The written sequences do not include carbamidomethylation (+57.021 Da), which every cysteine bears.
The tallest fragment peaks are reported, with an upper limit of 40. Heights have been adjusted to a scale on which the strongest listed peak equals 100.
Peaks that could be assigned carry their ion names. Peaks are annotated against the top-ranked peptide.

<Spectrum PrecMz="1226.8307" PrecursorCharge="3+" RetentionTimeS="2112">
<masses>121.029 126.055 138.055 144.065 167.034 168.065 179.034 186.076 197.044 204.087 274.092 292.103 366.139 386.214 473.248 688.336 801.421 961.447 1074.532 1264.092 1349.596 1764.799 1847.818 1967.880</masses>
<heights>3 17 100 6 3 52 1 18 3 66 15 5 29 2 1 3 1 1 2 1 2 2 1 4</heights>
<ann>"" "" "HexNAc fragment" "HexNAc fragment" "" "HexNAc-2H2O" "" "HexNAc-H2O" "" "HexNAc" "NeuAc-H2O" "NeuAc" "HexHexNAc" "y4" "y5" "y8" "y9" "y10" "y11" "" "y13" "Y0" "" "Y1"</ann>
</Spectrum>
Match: N[Glycan:HexNAc4Hex5NeuAc1]STLCDLCIGSASGPGR
Match probability: 0.90
Molecular formula: C142H236N28O80S2 | Calculated mass: 3677.4701 Da | Explained intensity: 91% | Residues the ladder does not order: N1-L4, C5-D6, G10-A12, G14-R17

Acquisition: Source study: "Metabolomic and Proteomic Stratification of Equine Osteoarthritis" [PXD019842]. Source organism: Equus caballus. The protease here was trypsin. Spectra from Q Exactive.